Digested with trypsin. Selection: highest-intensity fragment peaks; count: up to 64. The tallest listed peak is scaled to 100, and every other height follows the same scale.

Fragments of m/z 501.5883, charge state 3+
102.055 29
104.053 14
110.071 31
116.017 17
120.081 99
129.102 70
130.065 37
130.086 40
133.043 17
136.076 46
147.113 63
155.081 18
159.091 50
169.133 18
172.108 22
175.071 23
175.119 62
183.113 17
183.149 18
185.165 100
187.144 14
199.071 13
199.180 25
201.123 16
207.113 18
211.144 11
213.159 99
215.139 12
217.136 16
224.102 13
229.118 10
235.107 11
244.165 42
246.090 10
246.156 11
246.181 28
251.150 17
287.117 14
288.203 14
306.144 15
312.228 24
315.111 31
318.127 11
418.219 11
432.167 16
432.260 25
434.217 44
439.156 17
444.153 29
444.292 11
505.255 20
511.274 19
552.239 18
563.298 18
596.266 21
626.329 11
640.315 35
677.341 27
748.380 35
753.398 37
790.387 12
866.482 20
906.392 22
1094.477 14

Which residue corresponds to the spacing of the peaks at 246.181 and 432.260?
The match is tryptophan (W): gap 186.079, residue mass 186.079.

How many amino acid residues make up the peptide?
13 amino acid residues.

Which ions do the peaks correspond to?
{"y1": 147.113, "y2": 246.181, "y3": 432.260, "y4": 563.298, "y5": 677.341, "y6": 748.380, "y9": 1094.477, "y10++": 596.266, "b2": 213.159, "b3": 312.228, "b6": 626.329, "y1-H2O": 129.102, "y1-NH3": 130.086, "a2": 185.165, "internal PGC(+57.02)": 315.111, "internal NMW": 432.167, "internal PGC(+57.02)E": 444.153, "E immonium": 102.055, "M immonium": 104.053, "C(cam) immonium": 133.043, "W immonium": 159.091}

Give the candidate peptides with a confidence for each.
LVVPGC(+57.02)EANMWVK - 99%

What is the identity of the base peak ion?
m/z 185.165 is labelled a2, which refers to the first 2 residues (LV), charge 1+, minus CO.

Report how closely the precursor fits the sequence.
That is an error of +0.6 ppm, since the calculated m/z is 501.5880.